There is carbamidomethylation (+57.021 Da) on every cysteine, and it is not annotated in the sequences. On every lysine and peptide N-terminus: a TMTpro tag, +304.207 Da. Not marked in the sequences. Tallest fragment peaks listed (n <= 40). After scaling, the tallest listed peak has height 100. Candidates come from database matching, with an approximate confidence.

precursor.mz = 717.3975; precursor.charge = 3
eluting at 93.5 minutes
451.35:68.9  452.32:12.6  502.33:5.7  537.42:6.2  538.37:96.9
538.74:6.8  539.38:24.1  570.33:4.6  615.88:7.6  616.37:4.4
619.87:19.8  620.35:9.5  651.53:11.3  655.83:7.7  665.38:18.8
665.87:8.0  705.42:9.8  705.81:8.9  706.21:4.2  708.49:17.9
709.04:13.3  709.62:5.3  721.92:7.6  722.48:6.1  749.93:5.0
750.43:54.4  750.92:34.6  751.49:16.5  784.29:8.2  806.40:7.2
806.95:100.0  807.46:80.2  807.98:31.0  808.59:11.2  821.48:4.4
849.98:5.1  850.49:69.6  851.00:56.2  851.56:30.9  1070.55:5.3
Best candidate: FTTDDSVCVLGISK
ID confidence: near certain, 99%
Competing matches: -
Modified residues: only the fixed ones
Chemical formula: C82[13C]14H158N18[15N]4O30S
Monoisotopic mass: 2149.1586 Da
Error: +5.6 ppm
Explained intensity: 44%
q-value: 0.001
Protein: ATP-dependent 6-phosphofructokinase (PFKP, A0A1D5RKW8)
Measured neutral mass: 2149.171 Da
Order not fixed by the main ion series: T2-V7
Peak assignments:
- y(1), 451.35
- y(2), 538.37
- y(3), 651.53
- y(4), 708.49
- y(5), 821.48
- y(13)^2+, 849.98
- b(7), 1070.55
- b(8)^2+, 615.88
- b(9)^2+, 665.38
- b(10)^2+, 721.92
- b(11)^2+, 750.43
- b(12)^2+, 806.95

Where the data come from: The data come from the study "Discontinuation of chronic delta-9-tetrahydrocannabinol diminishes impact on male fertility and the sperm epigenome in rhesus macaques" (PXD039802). Derived from Macaca mulatta. Recorded for this sample: run type: fraction series; material: seminal fluid; mixed conditions: pre-THC, moderate THC, heavy THC and post-discontinuation samples plus pooled reference. Proteolytic enzyme: trypsin. Acquired on Orbitrap Fusion. Low-resolution MS/MS; allow 0.5 m/z on fragment masses.